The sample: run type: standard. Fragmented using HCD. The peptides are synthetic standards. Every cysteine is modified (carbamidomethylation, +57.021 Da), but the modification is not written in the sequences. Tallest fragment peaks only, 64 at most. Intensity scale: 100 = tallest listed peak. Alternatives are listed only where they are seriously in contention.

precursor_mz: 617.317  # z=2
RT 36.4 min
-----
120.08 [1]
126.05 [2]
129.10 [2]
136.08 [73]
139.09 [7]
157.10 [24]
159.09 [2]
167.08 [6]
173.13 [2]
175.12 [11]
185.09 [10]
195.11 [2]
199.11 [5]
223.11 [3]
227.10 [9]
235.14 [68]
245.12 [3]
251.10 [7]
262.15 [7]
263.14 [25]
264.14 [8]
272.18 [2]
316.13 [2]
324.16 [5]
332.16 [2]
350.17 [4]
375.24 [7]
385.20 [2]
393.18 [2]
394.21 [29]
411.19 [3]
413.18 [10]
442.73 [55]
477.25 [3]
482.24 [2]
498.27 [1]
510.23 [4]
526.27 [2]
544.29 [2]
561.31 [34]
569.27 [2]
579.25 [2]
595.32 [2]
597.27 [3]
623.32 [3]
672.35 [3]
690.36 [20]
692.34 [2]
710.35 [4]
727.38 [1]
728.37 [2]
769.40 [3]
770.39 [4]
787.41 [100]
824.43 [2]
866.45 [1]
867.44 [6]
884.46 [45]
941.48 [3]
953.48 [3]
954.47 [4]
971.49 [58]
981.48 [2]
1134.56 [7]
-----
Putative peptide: VYSPPEWISR
Conf.: 0.99
Modified residues: none; Chemical formula: C58H84N14O16; Share of listed intensity explained: 93%; Bonds covered: 9 of 9; Order taken from the database: none
Fragment annotation:
-----
120.08 [1] [unassigned]
126.05 [2] [unassigned]
129.10 [2] [unassigned]
136.08 [73] [Imm-Y]
139.09 [7] [unassigned]
157.10 [24] [int. SP-CO]
159.09 [2] [Imm-W]
167.08 [6] [int. SP-H2O]
173.13 [2] [unassigned]
175.12 [11] [y1]
185.09 [10] [int. SP]
195.11 [2] [int. PP]
199.11 [5] [int. PE-CO]
223.11 [3] [int. YS-CO]
227.10 [9] [int. PE]
235.14 [68] [a2]
245.12 [3] [unassigned]
251.10 [7] [int. YS]
262.15 [7] [y2]
263.14 [25] [b2]
264.14 [8] [unassigned]
272.18 [2] [unassigned]
316.13 [2] [int. EW]
324.16 [5] [int. PPE]
332.16 [2] [b3-H2O]
350.17 [4] [b3]
375.24 [7] [y3]
385.20 [2] [y6-H2O²⁺]
393.18 [2] [unassigned]
394.21 [29] [y6²⁺]
411.19 [3] [int. SPPE]
413.18 [10] [int. PEW]
442.73 [55] [y7²⁺]
477.25 [3] [y8-H2O²⁺]
482.24 [2] [unassigned]
498.27 [1] [unassigned]
510.23 [4] [int. PPEW]
526.27 [2] [b5-H2O]
544.29 [2] [y4-NH3]
561.31 [34] [y4]
569.27 [2] [unassigned]
579.25 [2] [unassigned]
595.32 [2] [unassigned]
597.27 [3] [unassigned]
623.32 [3] [int. PPEWI]
672.35 [3] [y5-H2O]
690.36 [20] [y5]
692.34 [2] [unassigned]
710.35 [4] [int. PPEWIS]
727.38 [1] [unassigned]
728.37 [2] [unassigned]
769.40 [3] [y6-H2O]
770.39 [4] [y6-NH3]
787.41 [100] [y6]
824.43 [2] [unassigned]
866.45 [1] [y7-H2O]
867.44 [6] [y7-NH3]
884.46 [45] [y7]
941.48 [3] [unassigned]
953.48 [3] [y8-H2O]
954.47 [4] [b8-H2O]
971.49 [58] [y8]
981.48 [2] [unassigned]
1134.56 [7] [y9]
-----